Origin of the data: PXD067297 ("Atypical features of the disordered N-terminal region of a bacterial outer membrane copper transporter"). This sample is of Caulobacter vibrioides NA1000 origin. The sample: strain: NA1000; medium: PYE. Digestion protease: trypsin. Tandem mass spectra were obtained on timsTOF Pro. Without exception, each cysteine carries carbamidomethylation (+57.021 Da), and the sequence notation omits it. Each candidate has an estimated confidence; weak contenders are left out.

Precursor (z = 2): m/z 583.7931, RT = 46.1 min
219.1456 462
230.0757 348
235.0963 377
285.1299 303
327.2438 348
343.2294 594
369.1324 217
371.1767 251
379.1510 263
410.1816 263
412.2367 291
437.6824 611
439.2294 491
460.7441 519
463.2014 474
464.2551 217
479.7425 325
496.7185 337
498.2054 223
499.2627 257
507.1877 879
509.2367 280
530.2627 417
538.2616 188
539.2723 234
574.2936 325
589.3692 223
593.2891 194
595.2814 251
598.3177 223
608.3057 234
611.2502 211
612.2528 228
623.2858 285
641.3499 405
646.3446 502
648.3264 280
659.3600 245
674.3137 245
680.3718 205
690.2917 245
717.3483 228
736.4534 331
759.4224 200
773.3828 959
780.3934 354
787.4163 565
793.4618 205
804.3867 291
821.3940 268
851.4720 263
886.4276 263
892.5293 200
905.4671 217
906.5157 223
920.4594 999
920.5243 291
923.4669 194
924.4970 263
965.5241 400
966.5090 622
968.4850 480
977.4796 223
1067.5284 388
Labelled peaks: y4 = 530.2627, y6 = 773.3828, y8 = 1067.5284, b4 = 509.2367, b7 = 920.4594, b7^2 = 460.7441, b6-17 = 717.3483, a2 = 219.1456
Assignment: VFFDKPWID, probability 95%
PTMs: none; Chemical formula: C59H79N11O14; Theoretical neutral mass: 1165.5808 Da; Mass error: -7.8 ppm; Protein match: Oligoendopeptidase F (CCNA_03422, A0A0H3CEW3); Residues: 342-350; Species: Caulobacter vibrioides; Observed mass: 1165.572 Da; Peptide ends: one end was not made by the enzyme; Order taken from the database: P6-W7, I8-D9